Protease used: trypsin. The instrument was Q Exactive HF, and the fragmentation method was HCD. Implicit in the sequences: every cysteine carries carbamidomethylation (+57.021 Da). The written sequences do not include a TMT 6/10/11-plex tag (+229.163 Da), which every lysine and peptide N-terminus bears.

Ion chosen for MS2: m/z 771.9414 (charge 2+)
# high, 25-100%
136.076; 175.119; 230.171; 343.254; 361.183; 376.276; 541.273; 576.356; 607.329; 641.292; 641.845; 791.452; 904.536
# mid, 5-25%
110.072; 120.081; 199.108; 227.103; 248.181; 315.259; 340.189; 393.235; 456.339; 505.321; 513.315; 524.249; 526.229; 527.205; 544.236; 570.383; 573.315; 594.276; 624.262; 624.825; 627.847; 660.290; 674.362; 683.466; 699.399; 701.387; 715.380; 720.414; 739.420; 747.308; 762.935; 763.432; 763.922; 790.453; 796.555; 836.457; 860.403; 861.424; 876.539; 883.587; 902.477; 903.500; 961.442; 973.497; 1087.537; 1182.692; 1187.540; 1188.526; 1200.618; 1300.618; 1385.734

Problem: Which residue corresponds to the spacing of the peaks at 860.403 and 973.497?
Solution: Difference 113.094, in line with leucine or isoleucine (L/I) (residue mass 113.084).

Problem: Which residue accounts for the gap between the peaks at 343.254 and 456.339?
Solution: The two peaks differ by 113.085; this matches leucine or isoleucine (L/I), residue mass 113.084.

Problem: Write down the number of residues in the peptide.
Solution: Residues: 12.

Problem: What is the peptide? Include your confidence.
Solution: ILNLLSPSDGER, firm

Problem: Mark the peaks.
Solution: y1 175.12; whole tag 230.17; a1 315.26; b1 343.25; y3 361.18; b2 456.34; b3 570.38; y6 660.29; b4 683.47; precursor-H2O++ 762.94; precursor-NH3++ 763.43; b5 796.56; y8 860.40; b6 883.59; y9 973.50; y10 1087.54; b9 1182.69; y11 1200.62

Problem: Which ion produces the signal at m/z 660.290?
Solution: m/z 660.290 is assigned as y6, that is, the last 6 residues (PSDGER), charge 1+.

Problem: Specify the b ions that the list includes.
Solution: b1, b2, b3, b4, b5, b6 and b9.